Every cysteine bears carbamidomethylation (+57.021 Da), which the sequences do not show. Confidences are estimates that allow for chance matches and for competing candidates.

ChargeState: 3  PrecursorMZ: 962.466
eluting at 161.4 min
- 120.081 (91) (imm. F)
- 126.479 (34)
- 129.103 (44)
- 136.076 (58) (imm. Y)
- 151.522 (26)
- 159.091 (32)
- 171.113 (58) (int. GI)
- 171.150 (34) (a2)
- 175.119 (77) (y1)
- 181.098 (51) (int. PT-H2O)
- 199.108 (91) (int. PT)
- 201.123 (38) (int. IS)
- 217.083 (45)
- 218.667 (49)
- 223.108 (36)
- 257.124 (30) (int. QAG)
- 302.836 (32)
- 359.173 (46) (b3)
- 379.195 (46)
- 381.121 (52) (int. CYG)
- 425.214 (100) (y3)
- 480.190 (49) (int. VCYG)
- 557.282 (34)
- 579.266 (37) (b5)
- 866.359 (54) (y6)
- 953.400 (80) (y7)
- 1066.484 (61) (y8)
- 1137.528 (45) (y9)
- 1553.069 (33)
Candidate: VVCYGVQAGIPTPTFSAAISYYDSYR (prob. 90%)
Modifications: only the fixed ones | Calculated mass: 2884.3742 Da | Share of listed intensity explained: 72% | Bond coverage: 8 of 25 | From protein: 6-phosphogluconate dehydrogenase, decarboxylating (gnd, B4ESZ4) | Position in protein: 407-432 | Taxon: Proteus mirabilis | Precursor neutral mass: 2884.376 Da | Residues the ladder does not order: V1-C3, Y4-G5, V6-A17, Y21-D23, S24-Y25

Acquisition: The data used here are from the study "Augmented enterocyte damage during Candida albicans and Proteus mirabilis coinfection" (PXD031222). The study covers Candida albicans and Proteus mirabilis HI4320. Recorded for this sample: strain: HI4320; medium: KBM cell culture medium; treatment: none (unconditioned medium); time: 5 h. Proteolysis was carried out with trypsin. Data were collected on Q Exactive HF.